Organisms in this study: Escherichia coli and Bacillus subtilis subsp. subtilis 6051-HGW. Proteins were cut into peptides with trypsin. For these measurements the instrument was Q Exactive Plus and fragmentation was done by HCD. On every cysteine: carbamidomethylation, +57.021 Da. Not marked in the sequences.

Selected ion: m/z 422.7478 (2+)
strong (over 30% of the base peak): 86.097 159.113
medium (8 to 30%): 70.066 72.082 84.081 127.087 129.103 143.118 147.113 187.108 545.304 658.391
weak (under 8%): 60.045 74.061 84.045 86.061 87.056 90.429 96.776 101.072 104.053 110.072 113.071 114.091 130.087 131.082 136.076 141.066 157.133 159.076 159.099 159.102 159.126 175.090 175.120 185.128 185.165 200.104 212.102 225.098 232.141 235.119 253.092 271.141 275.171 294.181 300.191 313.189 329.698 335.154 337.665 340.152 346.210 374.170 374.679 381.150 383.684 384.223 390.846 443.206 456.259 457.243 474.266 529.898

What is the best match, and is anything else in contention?
SVIAQAGAK (confidence 0.99)

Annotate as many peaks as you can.
147.113 -> y1; 275.171 -> y3; 346.210 -> y4; 474.266 -> y5; 545.304 -> y6; 658.391 -> y7; 329.698 -> y7²⁺; 187.108 -> b2; 300.191 -> b3; 129.103 -> y1-H2O; 130.087 -> y1-NH3; 457.243 -> y5-NH3; 60.045 -> a1; 159.113 -> a2; 157.133 -> int IA-CO; 185.128 -> int IA; 200.104 -> int AQ; 271.141 -> int AQA; 313.189 -> int IAQ; 384.223 -> int IAQA; 72.082 -> immonium V; 84.045 -> immonium Q-NH3; 84.081 -> immonium K-NH3; 86.097 -> immonium L/I; 101.072 -> immonium Q

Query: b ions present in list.
b2 and b3.